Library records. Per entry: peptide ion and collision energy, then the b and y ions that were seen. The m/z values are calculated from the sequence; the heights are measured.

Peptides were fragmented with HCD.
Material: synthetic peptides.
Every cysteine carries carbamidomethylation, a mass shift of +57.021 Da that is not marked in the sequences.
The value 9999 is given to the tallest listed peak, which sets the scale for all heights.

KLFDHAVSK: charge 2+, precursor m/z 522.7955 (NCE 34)
'916.4887' '6554' (y8)
'898.4781' '1756' (b8)
'811.4461' '2754' (b7)
'803.4046' '9999' (y7)
'712.3777' '2366' (b6)
'656.3362' '2588' (y6)
'641.3406' '1228' (b5)
'541.3093' '4045' (y5)
'504.2816' '1231' (b4)
'458.7480' '971' (y8++)
'406.2267' '322' (b7++)
'404.2504' '1826' (y4)
'402.2060' '610' (y7++)
'389.2547' '467' (b3)
'356.6925' '1496' (b6++)
'333.2133' '1384' (y3)
'321.1739' '2118' (b5++)
'242.1863' '1106' (b2)
'234.1448' '6681' (y2)
'147.1128' '3543' (y1)

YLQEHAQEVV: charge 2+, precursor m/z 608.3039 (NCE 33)
'1098.5215' '961' (b9)
'1052.5371' '295' (y9)
'999.4531' '9999' (b8)
'939.4531' '1622' (y8)
'870.4105' '4314' (b7)
'742.3519' '2514' (b6)
'682.3519' '305' (y6)
'671.3148' '1691' (b5)
'534.2559' '359' (b4)
'500.2302' '1211' (b8++)
'435.7089' '1049' (b7++)
'405.2133' '582' (b3)
'371.6796' '167' (b6++)
'277.1547' '2265' (b2)
'217.1547' '1881' (y2)
'118.0863' '2232' (y1)

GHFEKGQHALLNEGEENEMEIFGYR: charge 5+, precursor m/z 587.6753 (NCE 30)
'1218.6378' '282' (b11)
'1140.5029' '274' (b20++)
'1075.9943' '315' (y18++)
'1075.9817' '315' (b19++)
'1044.4819' '365' (y8)
'1010.4614' '1437' (b18++)
'945.9401' '949' (b17++)
'915.4393' '1357' (y7)
'888.9186' '1189' (b16++)
'824.3973' '2052' (b15++)
'784.3988' '3701' (y6)
'759.8760' '1683' (b14++)
'731.3653' '1352' (b13++)
'673.9767' '2098' (b18+++)
'666.8440' '2182' (b12++)
'655.3562' '4318' (y5)
'609.8226' '2292' (b11++)
'592.9482' '452' (b16+++)
'553.2805' '2058' (b10++)
'549.9340' '401' (b15+++)
'542.2722' '9999' (y4)
'506.9198' '321' (b14+++)
'496.7385' '1164' (b9++)
'487.9126' '951' (b13+++)
'471.1987' '512' (b4)
'461.2199' '293' (b8++)
'444.8984' '400' (b12+++)
'395.2037' '5956' (y3)
'342.1561' '495' (b3)
'338.1823' '753' (y2)
'328.1818' '541' (y5++)
'271.6397' '1228' (y4++)
'195.0876' '2296' (b2)
'175.1190' '1356' (y1)

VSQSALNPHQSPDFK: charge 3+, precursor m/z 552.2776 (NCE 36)
'1340.6593' '528' (y12)
'1253.6273' '340' (y11)
'1182.5902' '637' (y10)
'1069.5061' '1150' (y9)
'955.4632' '6303' (y8)
'858.4105' '2372' (y7)
'778.3786' '219' (y14++)
'721.3515' '2092' (y6)
'681.3259' '207' (b13++)
'670.8333' '1128' (y12++)
'627.3173' '530' (y11++)
'593.2930' '3139' (y5)
'591.7988' '646' (y10++)
'575.2860' '377' (b11++)
'535.2567' '727' (y9++)
'506.2609' '2871' (y4)
'478.2352' '3657' (y8++)
'473.2354' '403' (b5)
'429.7089' '3347' (y7++)
'409.2082' '553' (y3)
'402.1983' '149' (b4)
'315.1663' '165' (b3)
'297.1501' '662' (y5++)
'294.1812' '9999' (y2)
'187.1077' '2042' (b2)
'147.1128' '3254' (y1)

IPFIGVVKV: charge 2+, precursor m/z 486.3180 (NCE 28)
'858.5447' '2942' (y8)
'854.5499' '149' (b8)
'761.4920' '2524' (y7)
'726.4549' '652' (b7)
'627.3865' '545' (b6)
'614.4236' '1789' (y6)
'528.3181' '83' (b5)
'501.3395' '1741' (y5)
'471.2966' '262' (b4)
'444.3181' '190' (y4)
'429.7760' '9999' (y8++)
'381.2496' '47' (y7++)
'358.2125' '1133' (b3)
'345.2496' '486' (y3)
'246.1812' '1055' (y2)
'211.1441' '926' (b2)
'118.0863' '327' (y1)

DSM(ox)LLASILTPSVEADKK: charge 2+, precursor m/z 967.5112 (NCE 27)
'1584.9207' '355' (y15)
'1471.8367' '2717' (y14)
'1358.7526' '9687' (y13)
'1287.7155' '8564' (y12)
'1200.6835' '3635' (y11)
'1158.6075' '451' (b11)
'1087.5994' '9999' (y10)
'1061.5547' '897' (b10)
'974.5153' '6410' (y9)
'960.5070' '1048' (b9)
'909.9977' '918' (y17++)
'873.4677' '7631' (y8)
'847.4230' '951' (b8)
'792.9640' '839' (y15++)
'736.4219' '681' (y14++)
'734.3389' '1510' (b7)
'679.8799' '559' (y13++)
'647.3069' '3357' (b6)
'590.3144' '844' (y5)
'576.2698' '3459' (b5)
'463.1857' '4465' (b4)
'461.2718' '412' (y4)
'390.2347' '204' (y3)
'350.1017' '3589' (b3)
'275.2078' '762' (y2)
'147.1128' '535' (y1)

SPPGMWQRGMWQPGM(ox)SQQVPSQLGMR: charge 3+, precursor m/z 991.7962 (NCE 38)
'1442.6456' '811' (b12)
'1314.5870' '798' (b11)
'1230.6260' '1637' (y11)
'1143.5939' '862' (y10)
'1128.5077' '456' (b10)
'1015.5353' '1501' (y9)
'940.4458' '440' (b8)
'887.4767' '2368' (y8)
'788.4083' '9999' (y7)
'721.8265' '417' (b12++)
'691.3556' '586' (y6)
'604.3235' '632' (y5)
'476.2650' '909' (y4)
'363.1809' '1207' (y3)
'339.1663' '771' (b4)
'185.0921' '3051' (b2)
'175.1190' '3698' (y1)

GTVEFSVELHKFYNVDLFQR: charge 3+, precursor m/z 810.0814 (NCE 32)
'1466.7539' '2333' (y11)
'1329.6949' '5361' (y10)
'1201.6000' '8847' (y9)
'1135.5839' '1925' (y18++)
'1086.0497' '6655' (y17++)
'1054.5316' '5009' (y8)
'1021.5283' '9999' (y16++)
'947.9941' '7074' (y15++)
'904.4781' '2436' (y14++)
'891.4683' '3838' (y7)
'854.9439' '3247' (y13++)
'790.4226' '1433' (y12++)
'777.4254' '3147' (y6)
'733.8806' '3598' (y11++)
'678.3569' '4089' (y5)
'665.3511' '2566' (y10++)
'563.3300' '5439' (y4)
'450.2459' '1238' (y3)
'387.1874' '1305' (b4)
'258.1448' '1698' (b3)
'175.1190' '3884' (y1)
'159.0764' '3008' (b2)

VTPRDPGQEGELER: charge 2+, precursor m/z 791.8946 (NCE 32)
'1408.6703' '1066' (b13)
'1279.6277' '334' (b12)
'1166.5437' '1113' (b11)
'1129.5120' '747' (y10)
'1037.5011' '132' (b10)
'1014.4850' '9999' (y9)
'980.4796' '938' (b9)
'917.4323' '237' (y8)
'851.4370' '312' (b8)
'742.3604' '243' (y13++)
'732.3522' '309' (y6)
'723.3784' '170' (b7)
'691.8366' '2035' (y12++)
'643.3102' '116' (y11++)
'603.3097' '1642' (y5)
'583.7755' '231' (b11++)
'569.3042' '6855' (b5)
'565.2596' '186' (y10++)
'507.7462' '165' (y9++)
'454.2773' '660' (b4)
'417.2456' '1082' (y3)
'304.1616' '199' (y2)
'201.1234' '589' (b2)
'175.1190' '2527' (y1)

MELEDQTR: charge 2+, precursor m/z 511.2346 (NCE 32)
'890.4214' '3425' (y7)
'761.3788' '9999' (y6)
'648.2947' '4685' (y5)
'519.2521' '2954' (y4)
'404.2252' '1827' (y3)
'381.1931' '296' (y6++)
'374.1744' '480' (b3)
'276.1666' '374' (y2)
'261.0904' '4865' (b2)
'175.1190' '1115' (y1)

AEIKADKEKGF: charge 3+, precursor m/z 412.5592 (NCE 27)
'922.4993' '435' (y8)
'885.4677' '37' (b8)
'794.4043' '2261' (y7)
'723.3672' '480' (y6)
'628.3301' '312' (b6)
'608.3402' '573' (y5)
'582.8166' '3491' (y10++)
'535.7957' '260' (b10++)
'518.2953' '9999' (y9++)
'513.3031' '67' (b5)
'507.2849' '287' (b9++)
'480.2453' '750' (y4)
'461.7533' '4660' (y8++)
'442.2660' '109' (b4)
'397.7058' '469' (y7++)
'378.7162' '24' (b7++)
'362.1872' '139' (y6++)
'351.2027' '742' (y3)
'314.6687' '22' (b6++)
'314.1711' '103' (b3)
'304.6738' '511' (y5++)
'223.1077' '549' (y2)
'201.0870' '2773' (b2)
'166.0863' '555' (y1)

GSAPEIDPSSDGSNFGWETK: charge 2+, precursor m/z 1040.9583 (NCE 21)
'1704.7136' '326' (b17)
'1639.7235' '333' (y15)
'1526.6394' '2201' (y14)
'1411.6124' '4089' (y13)
'1314.5444' '384' (b14)
'1140.4956' '292' (y10)
'1056.4480' '364' (b11)
'1025.4686' '994' (y9)
'968.9316' '1795' (y18++)
'933.4130' '9999' (y17++)
'670.3043' '2500' (b7)
'620.3038' '561' (y5)
'555.2773' '1581' (b6)
'442.1932' '595' (b5)
'377.2031' '325' (y3)
'248.1605' '274' (y2)

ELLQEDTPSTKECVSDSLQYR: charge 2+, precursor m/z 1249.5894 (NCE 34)
'1669.7850' '4680' (y14)
'1572.7323' '1589' (y13)
'1384.6526' '1899' (y11)
'1256.5576' '3745' (y10)
'1128.5261' '3359' (y19++)
'1127.5150' '3112' (y9)
'967.4843' '1512' (y8)
'885.9200' '947' (y15++)
'868.4159' '4104' (y7)
'835.3961' '1644' (y14++)
'781.3839' '1542' (y6)
'728.3461' '787' (b6)
'666.3569' '9999' (y5)
'579.3250' '1181' (y4)
'484.2766' '765' (b4)
'356.2180' '1217' (b3)
'243.1339' '5629' (b2)
'175.1190' '2510' (y1)